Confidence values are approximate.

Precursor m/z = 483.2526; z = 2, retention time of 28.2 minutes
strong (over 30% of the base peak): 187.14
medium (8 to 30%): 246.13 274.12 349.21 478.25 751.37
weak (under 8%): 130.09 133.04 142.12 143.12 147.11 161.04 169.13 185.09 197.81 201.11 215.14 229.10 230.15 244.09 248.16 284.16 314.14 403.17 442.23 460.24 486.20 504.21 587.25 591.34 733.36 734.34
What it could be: {"TIC[+57.0215]IETTK": "99%"}
Modifications: carbamidomethylation on C3 | Monoisotopic mass: 964.4899 Da | Precursor error: +0.7 ppm | Share of listed intensity explained: 86% | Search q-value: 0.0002 | Source protein: Fibrillin-1 (FBN1, F7CKI7) | Position in protein: 846-853 | Precursor neutral mass: 964.491 Da | Order taken from the database: T1-I2
Ions assigned: a2 (187.14) | y6 (751.37) | IC[+57.0215]-CO internal (246.13) | IC[+57.0215] internal (274.12) | y3 (349.21) | y4 (478.25) | C[+57.0215]IE internal (403.17) | Imm-C(cam) (133.04) | y1 (147.11) | y5 (591.34) | y2 (248.16) | y4-H2O (460.24) | y1-NH3 (130.09) | b2 (215.14) | C[+57.0215]IET internal (504.21) | y2-H2O (230.15) | y6-NH3 (734.34) | y6-H2O (733.36)

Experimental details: Sample origin: Equus caballus. Conditions of this sample: material: dental pulp of cheek tooth; extract: guanidine hydrochloride extract. Digested with trypsin. MS used: Q Exactive HF.